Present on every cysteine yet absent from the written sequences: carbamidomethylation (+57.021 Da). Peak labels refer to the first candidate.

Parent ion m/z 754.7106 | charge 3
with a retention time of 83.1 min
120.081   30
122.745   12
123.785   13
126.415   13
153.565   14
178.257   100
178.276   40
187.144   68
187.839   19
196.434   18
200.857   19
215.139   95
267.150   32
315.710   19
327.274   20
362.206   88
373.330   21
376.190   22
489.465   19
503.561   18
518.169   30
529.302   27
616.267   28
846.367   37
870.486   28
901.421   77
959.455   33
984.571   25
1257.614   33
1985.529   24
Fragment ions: 120.081 F immonium, 187.144 a2, 215.139 b2, 362.206 b3, 846.367 y7, 901.421 y16²⁺, 959.455 y8, 1257.614 y11
Top hit: TLFVPTNTMANLISVMGHCR - high, 90%
Elemental formula: C97H160N28O28S3; Error: -0.9 ppm; Bonds covered: 6 of 19; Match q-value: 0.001; Taxon: Mus musculus; Precursor neutral mass: 2261.110 Da; Order taken from the database: T1-L2, P5-M9, A10-L12, S14-R20

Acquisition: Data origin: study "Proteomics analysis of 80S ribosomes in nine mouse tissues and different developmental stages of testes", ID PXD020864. The sample was obtained from Mus musculus. Sample conditions: material: kidney; time: adult; extract: 80S ribosome (monosome) proteins. Digestion was done with trypsin. Spectra from Orbitrap Fusion Lumos, fragmentation method HCD.